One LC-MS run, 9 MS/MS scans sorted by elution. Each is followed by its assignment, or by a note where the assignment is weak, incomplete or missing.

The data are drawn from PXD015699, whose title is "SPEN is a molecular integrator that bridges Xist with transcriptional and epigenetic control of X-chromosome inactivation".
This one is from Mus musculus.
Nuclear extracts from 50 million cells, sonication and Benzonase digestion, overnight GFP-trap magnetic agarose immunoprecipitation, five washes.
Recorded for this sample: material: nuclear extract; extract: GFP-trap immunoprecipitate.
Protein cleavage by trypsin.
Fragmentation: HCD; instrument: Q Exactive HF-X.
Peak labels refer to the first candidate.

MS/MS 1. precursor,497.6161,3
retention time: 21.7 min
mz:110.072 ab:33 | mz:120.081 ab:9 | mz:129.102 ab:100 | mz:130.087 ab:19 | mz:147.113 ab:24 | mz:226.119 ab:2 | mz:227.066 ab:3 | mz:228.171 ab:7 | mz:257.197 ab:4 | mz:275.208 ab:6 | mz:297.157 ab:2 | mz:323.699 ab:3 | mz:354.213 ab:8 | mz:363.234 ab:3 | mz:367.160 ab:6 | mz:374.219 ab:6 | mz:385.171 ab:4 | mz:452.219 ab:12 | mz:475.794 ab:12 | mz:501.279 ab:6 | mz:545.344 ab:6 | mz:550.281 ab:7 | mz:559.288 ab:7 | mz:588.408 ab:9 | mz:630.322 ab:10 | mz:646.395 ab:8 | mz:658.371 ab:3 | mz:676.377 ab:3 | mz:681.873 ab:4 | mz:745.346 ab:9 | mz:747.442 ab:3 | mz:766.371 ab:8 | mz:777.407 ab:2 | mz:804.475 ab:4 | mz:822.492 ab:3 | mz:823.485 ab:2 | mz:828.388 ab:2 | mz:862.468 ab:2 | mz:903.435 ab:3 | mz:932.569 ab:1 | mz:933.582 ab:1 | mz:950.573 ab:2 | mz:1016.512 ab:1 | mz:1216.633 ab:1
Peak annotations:
y_1 147.113
y_2 275.208
y_5 588.408
y_6²⁺ 363.234
y_9 950.573
y_9²⁺ 475.794
b_2 227.066
b_8 766.371
b_9 903.435
b_9²⁺ 452.219
b_10 1016.512
b_11²⁺ 559.288
b_12 1216.633
y_1-H2O 129.102
y_1-NH3 130.087
y_2-H2O 257.197
y_9-H2O 932.569
b_11-H2O²⁺ 550.281
internal-PGA 226.119
internal-VK 228.171
internal-KPGA 354.213
imm(H) 110.072
Leading candidate: [-18.0106]-EDSVKPGAHLTVKK - likely, 70%

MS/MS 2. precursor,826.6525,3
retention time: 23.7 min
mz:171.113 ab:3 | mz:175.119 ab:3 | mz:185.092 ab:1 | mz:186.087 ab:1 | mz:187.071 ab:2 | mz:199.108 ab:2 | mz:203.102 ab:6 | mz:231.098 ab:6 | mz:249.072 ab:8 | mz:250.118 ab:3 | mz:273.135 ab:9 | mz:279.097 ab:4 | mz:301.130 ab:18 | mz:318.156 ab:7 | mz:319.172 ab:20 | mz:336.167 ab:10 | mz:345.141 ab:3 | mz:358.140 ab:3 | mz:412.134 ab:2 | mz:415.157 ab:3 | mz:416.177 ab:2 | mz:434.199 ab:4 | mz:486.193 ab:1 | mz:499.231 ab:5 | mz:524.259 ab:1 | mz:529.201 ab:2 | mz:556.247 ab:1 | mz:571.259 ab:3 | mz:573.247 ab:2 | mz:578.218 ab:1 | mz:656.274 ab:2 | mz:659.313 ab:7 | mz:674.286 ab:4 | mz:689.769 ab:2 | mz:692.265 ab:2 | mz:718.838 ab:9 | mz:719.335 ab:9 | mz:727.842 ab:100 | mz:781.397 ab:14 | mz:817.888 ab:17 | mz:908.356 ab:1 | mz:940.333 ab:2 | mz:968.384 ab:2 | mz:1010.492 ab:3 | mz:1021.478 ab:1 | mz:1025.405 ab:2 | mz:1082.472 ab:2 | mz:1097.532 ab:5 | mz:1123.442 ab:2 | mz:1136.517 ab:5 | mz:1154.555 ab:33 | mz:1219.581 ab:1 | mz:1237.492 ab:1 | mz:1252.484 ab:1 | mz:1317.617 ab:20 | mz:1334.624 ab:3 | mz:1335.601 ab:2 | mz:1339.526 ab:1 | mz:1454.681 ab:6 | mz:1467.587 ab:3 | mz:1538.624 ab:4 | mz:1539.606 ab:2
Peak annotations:
y_2 249.072
y_3 412.134
y_10 940.333
b_2 231.098
b_3 345.141
b_4 416.177
b_15 1252.484
b_16 1339.526
b_18 1467.587
b_19 1538.624
b_17-H2O²⁺ 689.769
b_25-NH3²⁺ 968.384
b_26-NH3²⁺ 1025.405
a_2 203.102
Leading candidate: TENAGDQHGGGGGGGSGAAGGGGGENYDD - very likely, 90%

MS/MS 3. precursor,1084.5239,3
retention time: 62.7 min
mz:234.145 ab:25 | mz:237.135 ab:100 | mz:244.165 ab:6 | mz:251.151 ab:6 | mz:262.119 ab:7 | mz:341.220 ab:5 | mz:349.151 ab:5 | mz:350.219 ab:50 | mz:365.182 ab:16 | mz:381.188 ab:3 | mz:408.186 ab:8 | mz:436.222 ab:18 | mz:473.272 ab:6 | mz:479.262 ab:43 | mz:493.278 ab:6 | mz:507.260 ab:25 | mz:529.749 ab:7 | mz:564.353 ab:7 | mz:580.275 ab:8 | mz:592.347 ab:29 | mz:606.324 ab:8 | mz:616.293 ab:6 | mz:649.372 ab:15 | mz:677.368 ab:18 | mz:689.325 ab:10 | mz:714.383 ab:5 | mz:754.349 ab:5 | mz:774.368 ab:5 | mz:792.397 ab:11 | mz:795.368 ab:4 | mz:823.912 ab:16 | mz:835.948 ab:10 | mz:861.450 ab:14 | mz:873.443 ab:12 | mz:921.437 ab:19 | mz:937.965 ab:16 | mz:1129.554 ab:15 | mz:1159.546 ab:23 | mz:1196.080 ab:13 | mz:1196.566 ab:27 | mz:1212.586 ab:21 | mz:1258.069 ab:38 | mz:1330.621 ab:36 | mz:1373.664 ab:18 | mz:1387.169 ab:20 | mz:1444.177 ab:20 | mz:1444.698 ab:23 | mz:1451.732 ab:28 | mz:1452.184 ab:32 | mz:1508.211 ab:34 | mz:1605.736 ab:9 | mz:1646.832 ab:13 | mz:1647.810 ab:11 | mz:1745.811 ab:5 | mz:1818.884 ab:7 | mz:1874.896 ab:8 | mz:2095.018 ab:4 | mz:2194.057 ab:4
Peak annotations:
y_2 234.145
y_3 365.182
y_4 436.222
y_5 507.260
y_6 606.324
y_7 677.368
y_8 792.397
y_9 921.437
y_10²⁺ 529.749
y_11 1159.546
y_11²⁺ 580.275
y_13²⁺ 689.325
y_15 1605.736
y_23²⁺ 1196.080
y_26²⁺ 1330.621
y_27²⁺ 1387.169
y_29²⁺ 1508.211
b_2 237.135
b_3 350.219
b_4 479.262
b_5 592.347
b_6 649.372
b_8 861.450
b_16 1646.832
b_16²⁺ 823.912
b_17²⁺ 873.443
b_18 1874.896
b_18²⁺ 937.965
b_21 2194.057
b_28²⁺ 1444.177
y_8-H2O 774.368
y_12-H2O 1212.586
a_5 564.353
internal-HI 251.151
internal-HIEI 493.278
Leading candidate: VHIEIGPDGRVTGEADVEFATHEDAVAAMSK - toss-up, 55%; or VHIEIGPDGRVTGEADVEFATHEDAVAAM[+15.9949]AK - long shot, 20%
The fragments do not clearly separate these candidates.

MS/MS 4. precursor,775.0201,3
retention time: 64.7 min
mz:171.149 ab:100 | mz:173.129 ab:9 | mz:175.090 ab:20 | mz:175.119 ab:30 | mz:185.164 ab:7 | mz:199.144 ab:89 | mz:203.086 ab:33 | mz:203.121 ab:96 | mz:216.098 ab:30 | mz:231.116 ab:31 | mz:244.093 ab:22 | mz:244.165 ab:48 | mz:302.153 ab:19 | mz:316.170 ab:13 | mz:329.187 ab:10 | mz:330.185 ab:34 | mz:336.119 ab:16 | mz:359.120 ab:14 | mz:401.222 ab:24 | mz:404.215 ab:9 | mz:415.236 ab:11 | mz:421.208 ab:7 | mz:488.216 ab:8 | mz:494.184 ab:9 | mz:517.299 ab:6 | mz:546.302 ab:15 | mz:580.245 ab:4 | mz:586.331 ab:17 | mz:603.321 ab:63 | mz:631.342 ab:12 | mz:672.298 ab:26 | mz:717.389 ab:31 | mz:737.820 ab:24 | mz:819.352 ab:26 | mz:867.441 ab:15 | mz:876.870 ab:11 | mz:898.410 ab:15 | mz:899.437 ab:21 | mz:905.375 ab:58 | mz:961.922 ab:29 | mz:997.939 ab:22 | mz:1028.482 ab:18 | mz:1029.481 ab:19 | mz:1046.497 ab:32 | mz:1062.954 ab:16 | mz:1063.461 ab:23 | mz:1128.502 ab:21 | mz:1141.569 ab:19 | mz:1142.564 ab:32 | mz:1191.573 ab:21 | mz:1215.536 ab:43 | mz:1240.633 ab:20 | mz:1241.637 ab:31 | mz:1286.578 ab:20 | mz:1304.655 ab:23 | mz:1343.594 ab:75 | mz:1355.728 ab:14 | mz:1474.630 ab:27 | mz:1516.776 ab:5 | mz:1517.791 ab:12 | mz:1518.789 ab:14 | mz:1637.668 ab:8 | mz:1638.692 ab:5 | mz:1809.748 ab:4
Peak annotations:
y_1 175.119
y_5 546.302
y_6 603.321
y_12 1215.536
y_13 1286.578
y_14 1343.594
y_14²⁺ 672.298
y_15 1474.630
y_15²⁺ 737.820
y_16²⁺ 819.352
y_17²⁺ 876.870
y_18 1809.748
y_18²⁺ 905.375
y_19²⁺ 961.922
y_21²⁺ 1062.954
b_2 199.144
b_3 330.185
b_4 401.222
y_11-H2O 1128.502
a_2 171.149
internal-MA-CO 175.090
internal-MA 203.086
internal-VM-CO 203.121
internal-TN 216.098
internal-VM 231.116
internal-VMA 302.153
internal-MAL 316.170
internal-GDY 336.119
internal-VMAL 415.236
y_21²⁺ 13C 1063.461
Leading candidate: VVMALGDYMGAS[-18.0106]CH[+15.9949]ACIGGTNVR - toss-up, 40%

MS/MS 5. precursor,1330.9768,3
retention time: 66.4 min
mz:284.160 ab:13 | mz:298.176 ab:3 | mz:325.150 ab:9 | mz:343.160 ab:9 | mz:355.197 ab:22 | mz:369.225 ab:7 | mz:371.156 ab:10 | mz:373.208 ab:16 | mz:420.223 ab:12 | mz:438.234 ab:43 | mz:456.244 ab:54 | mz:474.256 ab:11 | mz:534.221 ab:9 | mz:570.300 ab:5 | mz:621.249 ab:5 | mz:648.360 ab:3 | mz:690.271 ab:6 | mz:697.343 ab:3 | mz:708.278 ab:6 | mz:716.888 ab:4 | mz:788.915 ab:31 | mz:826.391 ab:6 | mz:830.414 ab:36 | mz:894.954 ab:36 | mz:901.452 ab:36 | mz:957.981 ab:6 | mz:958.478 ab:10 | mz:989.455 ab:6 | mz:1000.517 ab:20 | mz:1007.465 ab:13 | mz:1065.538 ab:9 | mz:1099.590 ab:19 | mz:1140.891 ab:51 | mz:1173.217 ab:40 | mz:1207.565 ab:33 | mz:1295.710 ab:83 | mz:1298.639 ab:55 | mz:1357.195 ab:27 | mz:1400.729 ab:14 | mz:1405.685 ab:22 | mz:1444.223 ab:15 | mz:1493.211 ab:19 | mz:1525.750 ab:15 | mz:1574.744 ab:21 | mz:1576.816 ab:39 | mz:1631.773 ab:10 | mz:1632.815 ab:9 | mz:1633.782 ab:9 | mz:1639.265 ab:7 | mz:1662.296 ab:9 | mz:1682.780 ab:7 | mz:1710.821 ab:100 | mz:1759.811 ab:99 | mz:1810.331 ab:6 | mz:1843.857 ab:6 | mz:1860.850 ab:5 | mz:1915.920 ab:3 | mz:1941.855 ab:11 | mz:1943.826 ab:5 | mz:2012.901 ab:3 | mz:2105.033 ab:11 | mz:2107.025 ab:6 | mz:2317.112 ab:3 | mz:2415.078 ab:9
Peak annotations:
y_3 369.225
y_6 570.300
y_8 830.414
y_9 901.452
y_10 1000.517
y_11 1099.590
y_13 1295.710
y_13²⁺ 648.360
y_14²⁺ 716.888
y_16 1576.816
y_16²⁺ 788.915
y_18²⁺ 894.954
y_20 2012.901
y_24²⁺ 1207.565
y_28²⁺ 1405.685
y_34²⁺ 1710.821
b_4 373.208
b_5 474.256
b_10 1007.465
b_24 2415.078
y_20-H3PO4²⁺ 957.981
y_22-H3PO4²⁺ 1065.538
b_4-H2O 355.197
b_5-H2O 456.244
b_8-H2O 697.343
b_9-H2O 826.391
b_10-H2O 989.455
b_22-H3PO4 2105.033
b_24-H3PO4 2317.112
internal-PSV 284.160
internal-TPGS 343.160
internal-PGSE 371.156
internal-PGSEY 534.221
internal-PGSEYS 621.249
y_20-H3PO4²⁺ 13C 958.478
Leading candidate: ASLTTPGSEYSSPSVISVSKGS[+79.9663]PDGSHPVVVAPYSGGPPR - likely, 80%

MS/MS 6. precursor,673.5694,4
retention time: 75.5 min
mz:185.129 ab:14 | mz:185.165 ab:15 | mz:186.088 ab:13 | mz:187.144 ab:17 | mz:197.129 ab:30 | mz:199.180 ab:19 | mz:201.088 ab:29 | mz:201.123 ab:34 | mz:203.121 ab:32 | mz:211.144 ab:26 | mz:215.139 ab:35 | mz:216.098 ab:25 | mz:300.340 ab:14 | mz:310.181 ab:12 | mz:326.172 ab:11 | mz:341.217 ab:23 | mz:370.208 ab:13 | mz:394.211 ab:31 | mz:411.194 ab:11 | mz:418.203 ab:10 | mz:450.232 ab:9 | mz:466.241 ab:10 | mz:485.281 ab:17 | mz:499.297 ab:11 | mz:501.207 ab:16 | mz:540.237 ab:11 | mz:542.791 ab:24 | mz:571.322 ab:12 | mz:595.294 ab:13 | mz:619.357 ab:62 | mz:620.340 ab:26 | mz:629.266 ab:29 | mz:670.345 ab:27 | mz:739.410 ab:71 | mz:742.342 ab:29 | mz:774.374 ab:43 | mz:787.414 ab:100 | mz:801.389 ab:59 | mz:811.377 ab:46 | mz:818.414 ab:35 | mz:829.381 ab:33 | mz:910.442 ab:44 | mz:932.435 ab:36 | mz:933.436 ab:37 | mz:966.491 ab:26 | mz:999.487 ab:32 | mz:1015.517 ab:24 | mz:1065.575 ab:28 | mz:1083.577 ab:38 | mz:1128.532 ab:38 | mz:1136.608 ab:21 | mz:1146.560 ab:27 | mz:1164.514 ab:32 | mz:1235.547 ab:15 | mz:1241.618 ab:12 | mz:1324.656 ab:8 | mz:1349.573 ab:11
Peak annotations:
y_10 1164.514
y_11 1235.547
b_4 501.207
b_5 629.266
b_6 742.342
b_7 829.381
b_9 999.487
b_10 1128.532
b_11 1241.618
y_5-CH4SO 571.322
y_7-CH4SO 739.410
b_7-H2O 811.377
b_8-H2O 910.442
b_12-H2O 1324.656
a_7 801.389
internal-PANQ 411.194
Leading candidate: AYHEQLSVAEITNACFE[-18.0106]PANQM[+15.9949]VK - long shot, 20%; or AYHEQLSVAEIT[-18.0106]NACFEPANQM[+15.9949]VK - long shot, 10%
The doubt is over which residue is modified.

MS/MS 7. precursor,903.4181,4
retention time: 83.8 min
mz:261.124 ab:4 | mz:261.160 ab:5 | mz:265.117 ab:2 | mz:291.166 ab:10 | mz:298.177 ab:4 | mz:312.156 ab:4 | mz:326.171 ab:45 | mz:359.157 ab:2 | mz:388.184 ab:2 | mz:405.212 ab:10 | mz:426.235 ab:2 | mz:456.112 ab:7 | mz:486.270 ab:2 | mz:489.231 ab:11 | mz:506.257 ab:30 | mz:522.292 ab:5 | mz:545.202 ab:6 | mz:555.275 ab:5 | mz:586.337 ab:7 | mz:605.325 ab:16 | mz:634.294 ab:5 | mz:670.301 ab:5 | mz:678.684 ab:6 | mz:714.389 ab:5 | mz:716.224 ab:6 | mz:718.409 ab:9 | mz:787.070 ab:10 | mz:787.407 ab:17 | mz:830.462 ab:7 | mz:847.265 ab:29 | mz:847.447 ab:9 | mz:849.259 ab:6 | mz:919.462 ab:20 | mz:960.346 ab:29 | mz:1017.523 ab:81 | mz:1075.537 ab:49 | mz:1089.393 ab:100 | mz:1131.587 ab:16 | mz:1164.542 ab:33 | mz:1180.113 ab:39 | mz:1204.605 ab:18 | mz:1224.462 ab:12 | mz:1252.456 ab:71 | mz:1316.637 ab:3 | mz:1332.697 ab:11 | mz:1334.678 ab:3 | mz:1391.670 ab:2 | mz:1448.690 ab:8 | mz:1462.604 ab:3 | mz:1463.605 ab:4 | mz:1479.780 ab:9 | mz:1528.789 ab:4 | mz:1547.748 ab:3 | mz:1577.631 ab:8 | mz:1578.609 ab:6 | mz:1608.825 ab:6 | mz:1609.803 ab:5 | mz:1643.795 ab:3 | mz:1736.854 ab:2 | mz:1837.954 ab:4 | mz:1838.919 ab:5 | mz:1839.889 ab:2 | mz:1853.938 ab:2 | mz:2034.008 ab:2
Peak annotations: none
Leading candidate: no reliable match

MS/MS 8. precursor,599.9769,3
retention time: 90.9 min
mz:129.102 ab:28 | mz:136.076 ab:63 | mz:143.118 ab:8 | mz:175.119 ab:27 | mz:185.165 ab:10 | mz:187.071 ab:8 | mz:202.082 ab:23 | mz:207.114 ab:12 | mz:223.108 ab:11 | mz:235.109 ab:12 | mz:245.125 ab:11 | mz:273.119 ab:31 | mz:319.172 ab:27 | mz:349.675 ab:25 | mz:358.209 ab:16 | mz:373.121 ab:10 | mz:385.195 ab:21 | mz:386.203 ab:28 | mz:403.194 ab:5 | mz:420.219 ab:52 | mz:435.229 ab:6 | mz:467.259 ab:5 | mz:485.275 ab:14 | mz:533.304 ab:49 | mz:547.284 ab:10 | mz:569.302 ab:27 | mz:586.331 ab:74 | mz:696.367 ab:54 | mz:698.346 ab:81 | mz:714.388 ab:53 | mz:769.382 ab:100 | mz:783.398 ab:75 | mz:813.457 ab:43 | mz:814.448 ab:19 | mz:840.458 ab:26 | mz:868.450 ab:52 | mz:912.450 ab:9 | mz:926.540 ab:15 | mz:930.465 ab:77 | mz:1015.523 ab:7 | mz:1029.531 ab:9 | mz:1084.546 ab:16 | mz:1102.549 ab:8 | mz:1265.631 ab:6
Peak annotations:
y_1 175.119
y_3 319.172
y_4 420.219
y_5 533.304
y_6 696.367
y_7 783.398
y_8 930.465
y_9 1029.531
b_5 569.302
b_6 698.346
b_6²⁺ 349.675
b_7 769.382
b_7²⁺ 385.195
b_8 868.450
b_9 1015.523
b_10 1102.549
y_2-NH3 245.125
y_4-NH3 403.194
y_8-H2O 912.450
b_10-H2O 1084.546
a_8 840.458
internal-FS-CO 207.114
internal-FS 235.109
imm(Y) 136.076
Leading candidate: R[+14.0157]DSPVEAVFSYLTGSR - likely, 65%; or RD[+14.0157]SPVEAVFSYLTGSR - long shot, 20%
The doubt is over which residue is modified.

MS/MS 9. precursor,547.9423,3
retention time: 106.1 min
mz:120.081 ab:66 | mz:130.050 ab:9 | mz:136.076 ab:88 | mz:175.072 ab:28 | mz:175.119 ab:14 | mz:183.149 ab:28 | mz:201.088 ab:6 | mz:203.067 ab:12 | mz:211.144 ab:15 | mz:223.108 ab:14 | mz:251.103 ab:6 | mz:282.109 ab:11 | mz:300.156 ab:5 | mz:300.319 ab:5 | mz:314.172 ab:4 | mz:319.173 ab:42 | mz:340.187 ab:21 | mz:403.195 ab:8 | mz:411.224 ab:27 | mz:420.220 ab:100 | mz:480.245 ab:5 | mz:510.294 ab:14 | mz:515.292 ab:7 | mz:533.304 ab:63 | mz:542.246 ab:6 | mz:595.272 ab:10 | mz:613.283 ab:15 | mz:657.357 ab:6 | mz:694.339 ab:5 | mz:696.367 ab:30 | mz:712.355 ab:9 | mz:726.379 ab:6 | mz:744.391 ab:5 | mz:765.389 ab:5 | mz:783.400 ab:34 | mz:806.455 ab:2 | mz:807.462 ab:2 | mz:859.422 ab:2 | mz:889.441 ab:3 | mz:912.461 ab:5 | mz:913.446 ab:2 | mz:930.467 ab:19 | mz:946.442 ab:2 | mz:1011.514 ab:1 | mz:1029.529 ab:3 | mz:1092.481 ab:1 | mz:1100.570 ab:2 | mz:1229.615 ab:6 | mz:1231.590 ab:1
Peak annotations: none
Leading candidate: not identified